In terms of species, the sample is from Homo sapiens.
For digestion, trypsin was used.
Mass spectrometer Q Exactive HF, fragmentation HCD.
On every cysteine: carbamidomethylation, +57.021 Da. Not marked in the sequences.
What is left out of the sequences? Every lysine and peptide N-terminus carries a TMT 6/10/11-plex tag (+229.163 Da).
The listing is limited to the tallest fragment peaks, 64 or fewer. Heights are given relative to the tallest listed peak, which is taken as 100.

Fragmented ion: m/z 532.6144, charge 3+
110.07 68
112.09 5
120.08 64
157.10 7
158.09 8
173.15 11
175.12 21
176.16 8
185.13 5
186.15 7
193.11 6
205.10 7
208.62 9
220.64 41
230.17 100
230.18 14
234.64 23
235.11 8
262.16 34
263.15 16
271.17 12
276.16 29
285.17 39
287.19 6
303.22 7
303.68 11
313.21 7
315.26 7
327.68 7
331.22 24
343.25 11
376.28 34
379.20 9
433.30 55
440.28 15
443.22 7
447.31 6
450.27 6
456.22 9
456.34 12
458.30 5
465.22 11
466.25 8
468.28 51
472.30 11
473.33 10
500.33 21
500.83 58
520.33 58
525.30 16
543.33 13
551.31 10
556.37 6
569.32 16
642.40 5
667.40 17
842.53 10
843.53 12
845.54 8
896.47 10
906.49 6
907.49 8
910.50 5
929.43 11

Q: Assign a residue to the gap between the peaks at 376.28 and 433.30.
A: The separation is 57.02, consistent with glycine (G) at residue mass 57.02.

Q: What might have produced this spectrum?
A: THTMGGDFSGK 99%

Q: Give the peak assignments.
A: imm(H) 110.07, imm(F) 120.08, tag ion 230.17, b2²⁺ 234.64, internal FS 235.11, b3-H2O²⁺ 276.16, b3²⁺ 285.17, a1 303.22, b1 331.22, y1 376.28, b5²⁺ 379.20, y2 433.30, a2 440.28, b2-H2O 450.27, b7-H2O²⁺ 456.22, b7²⁺ 465.22, b2 468.28, y3 520.33, b3-H2O 551.31, b3 569.32, y4 667.40, y7 896.47, b7 929.43

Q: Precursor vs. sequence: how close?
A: The expected m/z is 532.6133, making the error +2.2 ppm.

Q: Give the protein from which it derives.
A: Kinesin-like protein KIF2A (KIF2A, O00139), residues 320 to 330.

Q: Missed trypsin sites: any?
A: None.